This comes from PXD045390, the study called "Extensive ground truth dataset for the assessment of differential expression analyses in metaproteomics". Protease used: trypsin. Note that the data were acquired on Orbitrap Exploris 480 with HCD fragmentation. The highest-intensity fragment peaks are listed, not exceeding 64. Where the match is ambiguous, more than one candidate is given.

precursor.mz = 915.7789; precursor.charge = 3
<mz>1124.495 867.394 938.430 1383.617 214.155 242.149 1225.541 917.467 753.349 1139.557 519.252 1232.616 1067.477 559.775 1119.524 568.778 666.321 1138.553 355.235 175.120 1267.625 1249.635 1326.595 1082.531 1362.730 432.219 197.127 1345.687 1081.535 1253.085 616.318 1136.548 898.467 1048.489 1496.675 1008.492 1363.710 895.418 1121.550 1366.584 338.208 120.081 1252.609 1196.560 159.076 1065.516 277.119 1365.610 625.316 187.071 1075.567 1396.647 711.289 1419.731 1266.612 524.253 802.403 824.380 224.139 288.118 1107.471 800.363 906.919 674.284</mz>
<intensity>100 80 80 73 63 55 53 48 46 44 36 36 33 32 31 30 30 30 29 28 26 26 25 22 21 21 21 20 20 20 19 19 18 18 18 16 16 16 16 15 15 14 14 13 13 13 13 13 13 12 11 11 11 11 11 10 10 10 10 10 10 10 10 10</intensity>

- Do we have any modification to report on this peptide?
  Yes. What should be reported: carbamidomethylation on C7.

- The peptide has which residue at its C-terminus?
  Arginine, R.

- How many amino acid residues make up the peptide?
  Residues: 27.

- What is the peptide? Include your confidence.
  QLLAEGC[Carbamidomethyl]HGVALLGTTGEANSFSGAER
Confidence: confident

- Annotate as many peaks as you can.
  120.081  F immonium
159.076  internal GT
175.120  y1+
214.155  a2+
224.139  b2-H2O+
242.149  b2+
288.118  internal TGE
338.208  b3-NH3+
355.235  b3+
432.219  y4+
519.252  y5+
524.253  b10-H2O++
559.775  b11-H2O++
568.778  b11++
616.318  b12-H2O++
625.316  b12++
666.321  y6+
753.349  y7+
802.403  b16-H2O++
867.394  y8+
938.430  y9+
1048.489  b10-NH3+
1065.516  b10+
1067.477  y10+
1107.471  y11-NH3+
1119.524  b11-NH3+
1124.495  y11+
1136.548  b11+
1225.541  y12+
1232.616  b12-NH3+
1249.635  b12+
1252.609  y25++
1326.595  y13+
1345.687  b13-NH3+
1362.730  b13+
1365.610  y14-H2O+
1366.584  y14-NH3+
1383.617  y14+
1419.731  b14+
1496.675  y15+
Probable second peptide in the scan: GEFTEGAGPAIDM[Oxidation]YSIR [z=2] - b2+ 187.071, y6+ 800.363, y9+ 1081.535, y10+ 1138.553, y12+ 1266.612